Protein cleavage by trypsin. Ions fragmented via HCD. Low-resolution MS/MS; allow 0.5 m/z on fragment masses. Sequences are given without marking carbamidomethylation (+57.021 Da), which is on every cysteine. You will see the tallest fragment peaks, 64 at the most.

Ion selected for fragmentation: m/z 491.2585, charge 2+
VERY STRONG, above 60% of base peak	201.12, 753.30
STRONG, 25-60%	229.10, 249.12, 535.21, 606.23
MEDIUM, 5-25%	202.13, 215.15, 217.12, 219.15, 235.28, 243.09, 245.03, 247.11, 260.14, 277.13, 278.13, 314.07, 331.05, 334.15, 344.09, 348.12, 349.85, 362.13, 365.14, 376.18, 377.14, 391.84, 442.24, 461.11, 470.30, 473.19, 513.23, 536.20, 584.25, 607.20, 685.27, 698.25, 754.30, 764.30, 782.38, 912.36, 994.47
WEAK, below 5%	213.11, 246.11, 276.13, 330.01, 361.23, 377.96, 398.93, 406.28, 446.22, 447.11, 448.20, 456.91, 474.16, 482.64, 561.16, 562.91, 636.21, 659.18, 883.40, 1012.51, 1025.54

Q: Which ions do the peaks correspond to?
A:
- y_2+, 278.13
- y_3+, 365.14
- y_5+, 535.21
- y_6+, 606.23
- y_7+, 753.30
- b_2+, 229.10
- b_3+, 376.18
- y_2-H2O+, 260.14
- y_4-NH3+, 461.11
- a_2+, 201.12
- a_3+ or y_3-NH3+, 348.12
- y_5+ iso1, 536.20
- y_6+ iso1, 607.20
- y_7+ iso1, 754.30

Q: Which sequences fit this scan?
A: {"DLFAGLSMK": "very strong"}

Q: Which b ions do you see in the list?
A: b2 and b3.

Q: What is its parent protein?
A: HTH-type transcriptional activator mta (mta, P71039), residues 118 to 126.